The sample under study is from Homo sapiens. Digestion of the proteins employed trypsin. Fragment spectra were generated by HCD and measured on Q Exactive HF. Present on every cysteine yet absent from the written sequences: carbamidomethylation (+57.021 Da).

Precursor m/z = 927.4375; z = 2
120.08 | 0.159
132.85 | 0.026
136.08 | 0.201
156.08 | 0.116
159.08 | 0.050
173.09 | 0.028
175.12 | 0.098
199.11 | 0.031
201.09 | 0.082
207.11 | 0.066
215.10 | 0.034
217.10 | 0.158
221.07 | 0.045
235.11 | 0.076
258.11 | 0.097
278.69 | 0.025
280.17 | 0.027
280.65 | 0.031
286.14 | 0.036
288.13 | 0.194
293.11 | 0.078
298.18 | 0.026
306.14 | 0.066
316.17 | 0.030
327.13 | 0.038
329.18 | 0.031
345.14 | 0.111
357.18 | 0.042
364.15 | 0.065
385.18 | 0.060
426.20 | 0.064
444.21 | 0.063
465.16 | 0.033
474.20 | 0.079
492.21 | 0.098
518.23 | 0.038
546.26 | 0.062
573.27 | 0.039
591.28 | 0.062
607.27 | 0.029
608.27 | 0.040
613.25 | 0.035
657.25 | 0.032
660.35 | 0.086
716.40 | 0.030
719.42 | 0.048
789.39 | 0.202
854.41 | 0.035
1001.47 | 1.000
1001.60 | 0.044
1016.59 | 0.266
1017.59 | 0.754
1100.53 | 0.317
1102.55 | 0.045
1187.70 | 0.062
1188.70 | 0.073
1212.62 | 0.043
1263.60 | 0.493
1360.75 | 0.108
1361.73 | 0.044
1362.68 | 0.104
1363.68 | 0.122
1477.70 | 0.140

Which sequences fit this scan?
FSAADVYVPDEWEVAR (firm)

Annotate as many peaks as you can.
120.08 [immonium F] | 136.08 [immonium Y] | 159.08 [int SA] | 175.12 [y1] | 207.11 [a2] | 215.10 [int DV] | 217.10 [b2-H2O] | 235.11 [b2] | 258.11 [int AAD] | 286.14 [int ADV] | 288.13 [b3-H2O] | 306.14 [b3] | 345.14 [int SAAD] | 357.18 [int AADV] | 474.20 [b5-H2O] | 492.21 [b5] | 573.27 [b6-H2O] | 591.28 [b6] | 657.25 [int PDEWE] | 660.35 [y5] | 789.39 [y6] | 1001.47 [y8] | 1100.53 [y9] | 1263.60 [y10] | 1362.68 [y11] | 1363.68 [y11 M+1] | 1477.70 [y12]

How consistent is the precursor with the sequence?
The m/z should be 927.4389 in theory, so the error is -1.5 ppm.

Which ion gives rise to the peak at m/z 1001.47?
What appears at m/z 1001.47 is y8, namely the last 8 residues (PDEWEVAR), charge 1+.